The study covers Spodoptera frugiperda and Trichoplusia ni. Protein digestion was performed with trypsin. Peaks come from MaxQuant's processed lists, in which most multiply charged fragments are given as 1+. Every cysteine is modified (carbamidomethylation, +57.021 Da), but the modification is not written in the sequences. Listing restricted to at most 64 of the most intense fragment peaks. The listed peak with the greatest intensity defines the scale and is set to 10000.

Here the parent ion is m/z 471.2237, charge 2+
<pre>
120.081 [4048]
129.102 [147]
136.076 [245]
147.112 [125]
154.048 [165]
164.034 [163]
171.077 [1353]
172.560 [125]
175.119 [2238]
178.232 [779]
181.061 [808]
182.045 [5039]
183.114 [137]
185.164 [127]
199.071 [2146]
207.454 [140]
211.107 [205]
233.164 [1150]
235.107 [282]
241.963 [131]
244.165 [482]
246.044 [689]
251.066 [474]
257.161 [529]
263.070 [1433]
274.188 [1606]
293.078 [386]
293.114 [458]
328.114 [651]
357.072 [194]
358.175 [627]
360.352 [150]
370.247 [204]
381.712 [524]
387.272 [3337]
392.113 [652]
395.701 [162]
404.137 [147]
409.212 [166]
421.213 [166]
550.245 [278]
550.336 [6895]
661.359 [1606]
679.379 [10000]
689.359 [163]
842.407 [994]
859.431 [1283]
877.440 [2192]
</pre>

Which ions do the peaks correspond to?
136.076	imm Y
175.119	y1
199.071	b2-CH4SO
257.161	y2-NH3
263.070	b2
274.188	y2
293.114	int(EY)
328.114	b3-CH4SO
370.247	y3-NH3
387.272	y3
392.113	b3
550.336	y4
679.379	y5

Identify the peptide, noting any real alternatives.
DM(+15.99)EYIVR (confidence 99%)